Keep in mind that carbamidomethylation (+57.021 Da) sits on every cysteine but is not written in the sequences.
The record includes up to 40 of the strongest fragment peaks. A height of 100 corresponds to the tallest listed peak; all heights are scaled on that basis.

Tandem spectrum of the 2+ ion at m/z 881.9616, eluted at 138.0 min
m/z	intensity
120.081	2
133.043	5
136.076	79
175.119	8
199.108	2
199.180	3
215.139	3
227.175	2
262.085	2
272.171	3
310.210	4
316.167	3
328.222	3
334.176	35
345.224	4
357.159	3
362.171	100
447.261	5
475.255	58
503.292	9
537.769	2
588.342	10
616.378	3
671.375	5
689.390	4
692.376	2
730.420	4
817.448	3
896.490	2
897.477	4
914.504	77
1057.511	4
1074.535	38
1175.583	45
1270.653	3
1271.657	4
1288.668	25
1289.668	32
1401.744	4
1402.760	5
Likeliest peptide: [Formyl]-LGYILTCPSNLGTGLR
Certainty: highly likely
Modifications: formylation on the N-terminus | Calculated mass: 1761.9084 Da | Error: +0.2 ppm | Explained intensity: 97% | Backbone bonds with an ion: 12 of 15 | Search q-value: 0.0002
Fragment ions: 133.04 immonium C(cam), 136.08 immonium Y, 175.12 y1, 199.11 b2, 199.18 int IL-CO, 215.14 int LT, 227.18 int IL, 262.09 int TC, 310.21 int ILT-H2O, 328.22 int ILT, 334.18 a3, 345.22 y3, 362.17 b3, 447.26 a4, 475.26 b4, 503.29 y5, 537.77 y10(2+), 588.34 b5, 616.38 y6, 671.38 b6-H2O, 689.39 b6, 692.38 y13-H2O(2+), 730.42 y7, 817.45 y8, 896.49 y9-H2O, 897.48 y9-NH3, 914.50 y9, 1057.51 y10-NH3, 1074.54 y10, 1175.58 y11, 1270.65 y12-H2O, 1271.66 y12-H2O M+1, 1288.67 y12, 1289.67 y12 M+1, 1401.74 y13

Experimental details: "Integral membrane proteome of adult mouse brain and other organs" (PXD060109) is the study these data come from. The sample was taken from Mus musculus. The sample: genotype: wild type; material: skeletal muscle; extract: integral membrane fraction (carbonate-extracted); time: adult. The digest was prepared with trypsin.